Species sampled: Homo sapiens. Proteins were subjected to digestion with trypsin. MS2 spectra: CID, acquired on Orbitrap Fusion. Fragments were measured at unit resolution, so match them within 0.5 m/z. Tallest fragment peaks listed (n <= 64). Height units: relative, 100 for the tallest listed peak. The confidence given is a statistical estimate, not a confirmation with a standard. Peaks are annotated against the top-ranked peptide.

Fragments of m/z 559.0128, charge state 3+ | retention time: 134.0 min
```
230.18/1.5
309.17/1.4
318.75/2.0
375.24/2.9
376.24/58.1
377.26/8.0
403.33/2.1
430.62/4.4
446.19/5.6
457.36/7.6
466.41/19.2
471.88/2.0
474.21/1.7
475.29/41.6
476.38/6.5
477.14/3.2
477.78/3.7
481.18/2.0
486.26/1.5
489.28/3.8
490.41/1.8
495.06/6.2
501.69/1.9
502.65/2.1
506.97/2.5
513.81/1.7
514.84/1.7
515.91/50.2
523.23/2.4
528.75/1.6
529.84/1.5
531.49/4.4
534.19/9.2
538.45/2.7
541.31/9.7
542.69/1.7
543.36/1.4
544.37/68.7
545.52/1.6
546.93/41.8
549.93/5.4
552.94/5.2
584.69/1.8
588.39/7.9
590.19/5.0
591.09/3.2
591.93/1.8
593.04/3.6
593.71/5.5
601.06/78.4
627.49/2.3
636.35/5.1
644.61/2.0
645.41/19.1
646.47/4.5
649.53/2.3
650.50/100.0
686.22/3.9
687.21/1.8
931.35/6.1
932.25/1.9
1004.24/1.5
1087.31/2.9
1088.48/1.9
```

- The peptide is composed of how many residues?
  12 residues in total.

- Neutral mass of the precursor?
  1674.017 Da. Working: subtract the proton mass 1.00728 from the m/z, then multiply by 3.

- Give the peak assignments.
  [(650.50, "b11²⁺"), (601.06, "b10²⁺"), (544.37, "b9²⁺"), (376.24, "y1"), (515.91, "b8²⁺"), (475.29, "y2"), (466.41, "b7²⁺"), (645.41, "y4"), (588.39, "y3"), (476.38, "y2+i"), (931.35, "b7"), (646.47, "y4+i"), (430.62, "b6²⁺"), (627.49, "y4-H2O"), (932.25, "b7+i")]

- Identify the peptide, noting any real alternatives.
  1. (tmt)-M(ox)LLGAEAVGLVK(tmt) (confidence 99%)

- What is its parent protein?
  Anoctamin-10 (ANO10, Q9NW15), residues 79 to 90.

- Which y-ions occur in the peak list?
  y1, y2, y3 and y4.

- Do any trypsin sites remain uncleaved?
  None.

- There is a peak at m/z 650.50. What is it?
  m/z 650.50 = b11²⁺; the first 11 residues (MLLGAEAVGLV), charge 2+.